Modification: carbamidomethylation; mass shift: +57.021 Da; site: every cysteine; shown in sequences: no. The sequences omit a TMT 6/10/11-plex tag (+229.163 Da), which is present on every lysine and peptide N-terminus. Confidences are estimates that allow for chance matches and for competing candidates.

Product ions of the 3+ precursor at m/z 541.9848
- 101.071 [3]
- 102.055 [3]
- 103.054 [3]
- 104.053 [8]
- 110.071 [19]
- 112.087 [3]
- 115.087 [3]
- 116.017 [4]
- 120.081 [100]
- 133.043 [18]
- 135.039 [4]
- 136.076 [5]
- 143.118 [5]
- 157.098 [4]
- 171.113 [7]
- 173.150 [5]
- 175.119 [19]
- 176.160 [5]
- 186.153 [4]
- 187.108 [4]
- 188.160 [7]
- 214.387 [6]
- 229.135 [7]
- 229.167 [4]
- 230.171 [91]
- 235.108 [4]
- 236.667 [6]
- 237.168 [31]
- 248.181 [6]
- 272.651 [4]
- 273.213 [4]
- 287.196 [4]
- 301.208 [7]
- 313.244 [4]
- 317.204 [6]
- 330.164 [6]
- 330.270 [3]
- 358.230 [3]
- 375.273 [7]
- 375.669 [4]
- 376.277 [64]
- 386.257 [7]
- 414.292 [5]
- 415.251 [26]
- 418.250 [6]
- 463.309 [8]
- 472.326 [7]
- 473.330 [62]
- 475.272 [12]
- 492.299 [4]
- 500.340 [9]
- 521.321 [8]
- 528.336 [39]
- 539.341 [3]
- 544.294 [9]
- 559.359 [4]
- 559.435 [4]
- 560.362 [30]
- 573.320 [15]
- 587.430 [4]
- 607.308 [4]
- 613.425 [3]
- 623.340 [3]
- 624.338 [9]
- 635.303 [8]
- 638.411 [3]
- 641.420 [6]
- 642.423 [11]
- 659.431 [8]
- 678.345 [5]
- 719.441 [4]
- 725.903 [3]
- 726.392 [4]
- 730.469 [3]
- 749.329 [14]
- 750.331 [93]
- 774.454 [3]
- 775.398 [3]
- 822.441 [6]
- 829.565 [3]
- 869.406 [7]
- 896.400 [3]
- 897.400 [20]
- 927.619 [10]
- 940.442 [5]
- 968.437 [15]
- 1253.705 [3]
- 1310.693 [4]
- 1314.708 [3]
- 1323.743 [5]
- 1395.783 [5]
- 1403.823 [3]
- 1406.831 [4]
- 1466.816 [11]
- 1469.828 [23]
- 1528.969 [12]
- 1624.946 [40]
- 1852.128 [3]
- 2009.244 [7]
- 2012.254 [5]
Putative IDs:
1. AASNMALGKFR (confidence 0.90)
Monoisotopic mass: 1622.9332 Da; Precursor error: -0.4 ppm; Matched intensity: 23%; Protein's organism: Homo sapiens; Observed mass: 1622.933 Da
Identified fragments: 104.053: immonium M | 112.087: immonium R-NH3 | 120.081: immonium F | 175.119: y1 | 230.171: intact tag | 273.213: a1 | 301.208: b1 | 573.320: b4 | 719.441: y4-NH3 | 775.398: b6 | 1323.743: y10

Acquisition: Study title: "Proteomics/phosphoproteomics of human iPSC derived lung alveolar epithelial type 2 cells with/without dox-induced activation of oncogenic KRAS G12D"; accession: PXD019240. Sample species: Homo sapiens. Conditions of this sample: strain: iPSC line with NKX2-1 GFP and SFTPC tdTomato reporters; material: iPSC-derived alveolar epithelial type 2 cells; genotype: doxycycline-inducible KRAS G12D in AAVS1; extract: whole proteome; tmt mix: doxycycline vs vehicle. Enzyme used for proteolysis: trypsin. Acquired on Q Exactive HF-X. Fragment m/z values are singly charged equivalents where a charge could be assigned, and as recorded otherwise.